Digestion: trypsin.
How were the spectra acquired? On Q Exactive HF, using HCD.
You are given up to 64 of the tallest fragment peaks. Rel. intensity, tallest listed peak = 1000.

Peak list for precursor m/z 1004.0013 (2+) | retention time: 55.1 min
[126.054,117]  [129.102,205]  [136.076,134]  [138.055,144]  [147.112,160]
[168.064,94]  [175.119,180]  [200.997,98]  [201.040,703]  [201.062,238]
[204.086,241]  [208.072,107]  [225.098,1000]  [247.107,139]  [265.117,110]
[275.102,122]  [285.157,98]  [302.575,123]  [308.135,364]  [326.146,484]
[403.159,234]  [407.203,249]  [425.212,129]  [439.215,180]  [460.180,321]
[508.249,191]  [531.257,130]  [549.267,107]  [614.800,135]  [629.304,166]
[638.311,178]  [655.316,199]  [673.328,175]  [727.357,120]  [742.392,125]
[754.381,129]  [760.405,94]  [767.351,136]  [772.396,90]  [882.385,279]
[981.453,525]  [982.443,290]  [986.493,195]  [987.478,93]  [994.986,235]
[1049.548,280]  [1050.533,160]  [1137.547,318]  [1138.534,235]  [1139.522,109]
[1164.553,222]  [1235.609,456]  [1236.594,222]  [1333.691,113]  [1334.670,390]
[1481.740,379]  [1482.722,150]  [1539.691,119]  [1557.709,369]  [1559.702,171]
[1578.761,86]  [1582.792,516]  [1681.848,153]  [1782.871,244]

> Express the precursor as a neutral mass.
The value is 2005.988 Da, the product of (m/z − 1.00728) and 2.

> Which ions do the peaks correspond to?
147.112 → y1 +K
1049.548 → y9
1164.553 → y10 +D
1235.609 → y11 +A
1334.670 → y12 +V
1481.740 → y13 +F
1582.792 → y14 +T
1681.848 → y15 +V
1782.871 → y16 +T
225.098 → b2 +SH
326.146 → b3 +T
425.212 → b4 +V
673.328 → b6 +TF
772.396 → b7 +V
129.102 → y1-H2O
308.135 → b3-H2O
407.203 → b4-H2O
508.249 → b5-H2O
655.316 → b6-H2O
754.381 → b7-H2O
1559.702 → b14-H2O
994.986 → precursor-H2O²⁺
136.076 → Y immonium

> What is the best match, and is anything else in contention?
SHTVTFVADENGYRPSVK, secure, 99%

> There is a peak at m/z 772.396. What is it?
What appears at m/z 772.396 is b7, namely the first 7 residues (SHTVTFV), charge 1+.